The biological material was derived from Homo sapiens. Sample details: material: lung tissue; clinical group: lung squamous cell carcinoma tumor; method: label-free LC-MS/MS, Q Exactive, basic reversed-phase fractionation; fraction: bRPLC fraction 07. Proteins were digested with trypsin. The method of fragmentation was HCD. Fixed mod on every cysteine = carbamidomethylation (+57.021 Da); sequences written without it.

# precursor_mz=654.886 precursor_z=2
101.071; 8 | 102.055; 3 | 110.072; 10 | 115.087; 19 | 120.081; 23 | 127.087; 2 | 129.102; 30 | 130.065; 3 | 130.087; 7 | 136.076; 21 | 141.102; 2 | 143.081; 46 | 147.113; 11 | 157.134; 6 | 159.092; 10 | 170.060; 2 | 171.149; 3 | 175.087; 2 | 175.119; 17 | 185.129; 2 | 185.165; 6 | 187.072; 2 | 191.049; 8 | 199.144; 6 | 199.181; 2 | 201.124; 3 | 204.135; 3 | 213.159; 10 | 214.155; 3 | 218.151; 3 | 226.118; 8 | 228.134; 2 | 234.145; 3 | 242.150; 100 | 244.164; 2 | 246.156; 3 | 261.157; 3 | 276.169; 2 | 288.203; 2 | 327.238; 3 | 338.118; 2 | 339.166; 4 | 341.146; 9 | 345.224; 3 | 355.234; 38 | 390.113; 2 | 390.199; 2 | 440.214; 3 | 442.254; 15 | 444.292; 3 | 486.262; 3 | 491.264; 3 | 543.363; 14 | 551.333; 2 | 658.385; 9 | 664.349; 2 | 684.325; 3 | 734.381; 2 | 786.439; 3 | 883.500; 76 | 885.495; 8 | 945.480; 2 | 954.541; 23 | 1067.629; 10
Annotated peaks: y1 175.119 | y2 246.156 | y3 345.224 | y4 444.292 | y5 543.363 | y6 658.385 | y8 883.500 | y8++ 442.254 | y9 954.541 | y10 1067.629 | b1 143.081 | b2 242.150 | b3 355.234 | a1 115.087 | a2 214.155 | a3 327.238 | internal LA-CO 157.134 | internal VV-CO 171.149 | internal LA 185.129 | internal VL-CO 185.165 | internal VV 199.144 | internal VL 213.159 | internal PQ 226.118 | internal PQD 341.146 | internal PQDV 440.214 | immonium Q 101.071
Likeliest peptide: [Carbamyl]-VVLAPQDVVVAR - 0.99
Modifications: carbamylation on the N-terminus
Theoretical neutral mass: 1307.7561 Da
Species: Homo sapiens
Measured neutral mass: 1307.757 Da